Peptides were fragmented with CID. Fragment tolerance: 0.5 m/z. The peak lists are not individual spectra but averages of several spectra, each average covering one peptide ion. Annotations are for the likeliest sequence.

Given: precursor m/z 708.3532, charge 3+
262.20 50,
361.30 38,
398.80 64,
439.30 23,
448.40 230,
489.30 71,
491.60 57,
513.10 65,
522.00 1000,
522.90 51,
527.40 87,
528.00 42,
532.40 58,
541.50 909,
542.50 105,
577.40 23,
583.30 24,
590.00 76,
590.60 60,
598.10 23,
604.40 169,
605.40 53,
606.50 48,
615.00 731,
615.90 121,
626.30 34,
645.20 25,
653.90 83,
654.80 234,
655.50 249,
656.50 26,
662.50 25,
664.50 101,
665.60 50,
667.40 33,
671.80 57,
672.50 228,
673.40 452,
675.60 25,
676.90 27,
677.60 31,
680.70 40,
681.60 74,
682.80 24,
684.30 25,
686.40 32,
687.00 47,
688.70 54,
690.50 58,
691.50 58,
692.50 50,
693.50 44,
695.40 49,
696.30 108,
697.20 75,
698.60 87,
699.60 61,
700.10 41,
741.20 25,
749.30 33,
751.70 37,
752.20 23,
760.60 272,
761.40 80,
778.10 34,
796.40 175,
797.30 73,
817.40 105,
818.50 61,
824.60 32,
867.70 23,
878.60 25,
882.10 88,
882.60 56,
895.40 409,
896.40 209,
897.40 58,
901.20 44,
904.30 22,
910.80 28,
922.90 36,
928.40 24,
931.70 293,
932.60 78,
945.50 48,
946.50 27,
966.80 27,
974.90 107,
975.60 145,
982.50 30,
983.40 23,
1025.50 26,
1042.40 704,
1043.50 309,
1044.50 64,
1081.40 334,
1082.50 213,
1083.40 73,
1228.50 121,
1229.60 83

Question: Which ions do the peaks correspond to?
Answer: 262.20 [y2] | 361.30 [y3] | 448.40 [b8^2+] | 489.30 [y4] | 522.00 [y9^2+] | 541.50 [b9^2+] | 604.40 [y5] | 605.40 [y5 iso1] | 615.00 [y10^2+] | 626.30 [b5] | 653.90 [b11^2+] | 655.50 [y11-H2O^2+ or y17^3+] | 664.50 [y11^2+] | 760.60 [b13^2+] | 796.40 [b7] | 797.30 [b7 iso1] | 817.40 [y7] | 818.50 [y7 iso1] | 882.10 [b15^2+] | 895.40 [b8] | 896.40 [b8 iso1] | 931.70 [b16^2+] | 945.50 [y8] | 946.50 [y8 iso1] | 974.90 [b17^2+] | 1042.40 [y9] | 1043.50 [y9 iso1] | 1081.40 [b9] | 1082.50 [b9 iso1] | 1228.50 [y10] | 1229.60 [y10 iso1]

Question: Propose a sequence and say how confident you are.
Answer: C(cam)RPPDAVVWPQNVDQVSR
Confidence in the match: 99%

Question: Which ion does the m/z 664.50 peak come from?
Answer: Ion: y11^2+. m/z: 664.50. Corresponds to the last 11 residues (VWPQNVDQVSR), charge 2+.